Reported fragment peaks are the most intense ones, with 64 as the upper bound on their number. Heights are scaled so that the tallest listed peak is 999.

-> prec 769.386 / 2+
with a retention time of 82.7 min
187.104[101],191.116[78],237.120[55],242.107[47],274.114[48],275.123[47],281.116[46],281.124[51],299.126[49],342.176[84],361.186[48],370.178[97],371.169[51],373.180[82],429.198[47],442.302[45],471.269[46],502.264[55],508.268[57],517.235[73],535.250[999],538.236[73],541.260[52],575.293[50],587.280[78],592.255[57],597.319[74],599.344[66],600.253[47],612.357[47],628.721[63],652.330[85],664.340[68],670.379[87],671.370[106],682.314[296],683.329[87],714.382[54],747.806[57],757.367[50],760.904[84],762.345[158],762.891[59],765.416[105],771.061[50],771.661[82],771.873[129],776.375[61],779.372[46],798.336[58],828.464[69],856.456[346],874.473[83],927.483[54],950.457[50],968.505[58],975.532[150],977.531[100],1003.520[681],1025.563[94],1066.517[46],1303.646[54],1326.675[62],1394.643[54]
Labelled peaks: [(237.12, "y(2)"), (535.25, "y(6)"), (682.31, "y(7)"), (599.34, "b(5)"), (670.38, "b(6)"), (856.46, "b(7)"), (1003.52, "b(8)"), (502.26, "b(8)++"), (517.24, "y(6)-H2O"), (828.46, "a(7)"), (975.53, "a(8)"), (429.20, "internal DLEA")]
Top hit: KLDLEAWFPGSGAF - 80%

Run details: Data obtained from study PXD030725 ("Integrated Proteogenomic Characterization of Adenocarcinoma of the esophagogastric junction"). The material is from Homo sapiens. Conditions of this sample: material: esophagogastric junction tissue. Protease: trypsin. These spectra were measured on autoflex.